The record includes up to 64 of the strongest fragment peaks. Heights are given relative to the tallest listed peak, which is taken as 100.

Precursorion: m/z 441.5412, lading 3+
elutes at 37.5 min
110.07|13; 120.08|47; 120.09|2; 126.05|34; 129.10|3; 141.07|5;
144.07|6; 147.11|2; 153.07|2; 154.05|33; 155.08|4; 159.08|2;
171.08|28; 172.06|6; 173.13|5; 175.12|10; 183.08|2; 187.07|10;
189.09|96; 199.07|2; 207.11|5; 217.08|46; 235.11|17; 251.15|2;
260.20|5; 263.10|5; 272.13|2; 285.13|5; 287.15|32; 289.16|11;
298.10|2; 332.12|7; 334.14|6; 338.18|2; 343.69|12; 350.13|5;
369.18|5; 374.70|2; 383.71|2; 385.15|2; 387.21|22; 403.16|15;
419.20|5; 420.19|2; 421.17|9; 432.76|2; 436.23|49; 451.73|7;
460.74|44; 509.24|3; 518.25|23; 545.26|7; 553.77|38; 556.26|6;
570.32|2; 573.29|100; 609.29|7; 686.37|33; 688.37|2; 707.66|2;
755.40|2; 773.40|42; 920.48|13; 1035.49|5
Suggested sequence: SEADFSIHFNR (high)
Precursor mass error: -2.5 ppm
Intensity explained: 80%
Order taken from the database: S1-E2
Fragment annotation:
110.07|13 <Imm-H>; 120.08|47 <Imm-F>; 120.09|2 <n/a>; 126.05|34 <n/a>; 129.10|3 <n/a>; 141.07|5 <n/a>;
144.07|6 <n/a>; 147.11|2 <n/a>; 153.07|2 <n/a>; 154.05|33 <n/a>; 155.08|4 <n/a>; 159.08|2 <AD-CO internal>;
171.08|28 <n/a>; 172.06|6 <n/a>; 173.13|5 <n/a>; 175.12|10 <y1+>; 183.08|2 <n/a>; 187.07|10 <AD internal>;
189.09|96 <a2+>; 199.07|2 <b2-H2O+>; 207.11|5 <FS-CO internal>; 217.08|46 <b2+>; 235.11|17 <FS internal>; 251.15|2 <IH internal>;
260.20|5 <n/a>; 263.10|5 <DF internal>; 272.13|2 <y2-NH3+>; 285.13|5 <HF internal>; 287.15|32 <y4++>; 289.16|11 <y2+>;
298.10|2 <n/a>; 332.12|7 <DFS-H2O internal>; 334.14|6 <ADF internal>; 338.18|2 <SIH internal>; 343.69|12 <y5++>; 350.13|5 <DFS internal>;
369.18|5 <n/a>; 374.70|2 <n/a>; 383.71|2 <n/a>; 385.15|2 <n/a>; 387.21|22 <y6++>; 403.16|15 <n/a>;
419.20|5 <y3-NH3+>; 420.19|2 <n/a>; 421.17|9 <ADFS internal>; 432.76|2 <n/a>; 436.23|49 <y3+>; 451.73|7 <y7-H2O++>;
460.74|44 <y7++>; 509.24|3 <n/a>; 518.25|23 <y8++>; 545.26|7 <n/a>; 553.77|38 <y9++>; 556.26|6 <y4-NH3+>;
570.32|2 <n/a>; 573.29|100 <y4+>; 609.29|7 <y10-H2O++>; 686.37|33 <y5+>; 688.37|2 <n/a>; 707.66|2 <n/a>;
755.40|2 <y6-H2O+>; 773.40|42 <y6+>; 920.48|13 <y7+>; 1035.49|5 <y8+>

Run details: Sample from Homo sapiens. Ions fragmented via HCD.